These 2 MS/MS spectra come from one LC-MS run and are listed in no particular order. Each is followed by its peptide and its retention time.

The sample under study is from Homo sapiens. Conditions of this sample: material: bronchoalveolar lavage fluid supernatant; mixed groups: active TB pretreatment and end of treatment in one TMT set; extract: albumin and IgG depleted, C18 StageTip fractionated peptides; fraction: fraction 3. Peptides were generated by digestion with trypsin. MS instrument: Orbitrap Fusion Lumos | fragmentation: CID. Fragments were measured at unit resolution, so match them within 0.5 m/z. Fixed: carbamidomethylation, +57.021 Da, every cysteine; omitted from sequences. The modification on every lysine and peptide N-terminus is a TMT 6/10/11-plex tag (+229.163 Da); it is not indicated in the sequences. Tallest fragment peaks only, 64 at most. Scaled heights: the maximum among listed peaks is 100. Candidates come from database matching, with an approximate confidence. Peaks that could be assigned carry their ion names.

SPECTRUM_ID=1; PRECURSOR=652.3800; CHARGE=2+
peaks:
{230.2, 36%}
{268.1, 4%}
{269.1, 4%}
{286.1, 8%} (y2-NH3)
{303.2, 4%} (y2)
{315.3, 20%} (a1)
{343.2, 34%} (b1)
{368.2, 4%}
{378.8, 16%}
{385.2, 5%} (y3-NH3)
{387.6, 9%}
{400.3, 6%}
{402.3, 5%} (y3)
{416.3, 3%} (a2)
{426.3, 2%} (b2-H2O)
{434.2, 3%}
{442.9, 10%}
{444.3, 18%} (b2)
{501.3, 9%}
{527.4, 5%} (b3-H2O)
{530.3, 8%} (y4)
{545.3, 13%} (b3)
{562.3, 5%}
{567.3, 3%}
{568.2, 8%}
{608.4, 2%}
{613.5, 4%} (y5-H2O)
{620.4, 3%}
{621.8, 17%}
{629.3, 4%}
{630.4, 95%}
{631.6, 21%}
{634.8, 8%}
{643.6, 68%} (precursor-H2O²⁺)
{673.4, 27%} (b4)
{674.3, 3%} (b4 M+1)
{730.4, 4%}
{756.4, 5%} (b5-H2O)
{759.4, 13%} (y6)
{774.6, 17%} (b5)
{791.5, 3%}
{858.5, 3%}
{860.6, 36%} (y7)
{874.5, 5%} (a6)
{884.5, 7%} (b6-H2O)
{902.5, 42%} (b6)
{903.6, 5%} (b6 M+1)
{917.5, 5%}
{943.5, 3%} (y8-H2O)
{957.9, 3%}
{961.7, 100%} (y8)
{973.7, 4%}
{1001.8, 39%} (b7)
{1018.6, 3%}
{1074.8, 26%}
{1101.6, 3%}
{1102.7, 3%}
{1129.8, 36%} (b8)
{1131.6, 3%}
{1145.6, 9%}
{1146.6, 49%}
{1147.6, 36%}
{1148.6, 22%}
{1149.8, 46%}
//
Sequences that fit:
  LTTQTQVQR [confident]
tR = 39.4 min

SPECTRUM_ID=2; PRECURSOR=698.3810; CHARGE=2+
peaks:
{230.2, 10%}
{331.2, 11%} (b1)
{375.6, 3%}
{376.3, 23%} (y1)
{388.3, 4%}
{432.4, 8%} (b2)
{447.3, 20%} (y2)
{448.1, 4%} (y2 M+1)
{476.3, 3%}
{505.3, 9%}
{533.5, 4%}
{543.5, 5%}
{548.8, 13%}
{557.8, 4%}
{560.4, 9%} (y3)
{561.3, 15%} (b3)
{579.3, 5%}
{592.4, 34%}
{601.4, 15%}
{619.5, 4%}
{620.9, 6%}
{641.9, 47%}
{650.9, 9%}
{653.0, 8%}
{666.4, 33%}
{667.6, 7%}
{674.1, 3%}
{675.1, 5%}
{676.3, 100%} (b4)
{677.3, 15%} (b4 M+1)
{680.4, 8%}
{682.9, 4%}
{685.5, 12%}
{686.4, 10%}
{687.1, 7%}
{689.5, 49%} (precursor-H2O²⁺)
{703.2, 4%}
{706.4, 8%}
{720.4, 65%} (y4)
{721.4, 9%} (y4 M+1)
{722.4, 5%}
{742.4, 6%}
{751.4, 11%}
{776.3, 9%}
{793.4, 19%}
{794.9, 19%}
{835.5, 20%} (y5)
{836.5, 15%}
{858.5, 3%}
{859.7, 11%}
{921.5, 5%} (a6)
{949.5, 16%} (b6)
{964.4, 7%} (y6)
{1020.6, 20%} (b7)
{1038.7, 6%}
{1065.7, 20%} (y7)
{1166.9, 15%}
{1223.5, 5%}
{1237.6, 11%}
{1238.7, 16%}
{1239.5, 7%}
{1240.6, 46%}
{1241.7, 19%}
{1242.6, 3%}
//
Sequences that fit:
  TTEDCIAK [confident]
tR = 45.2 min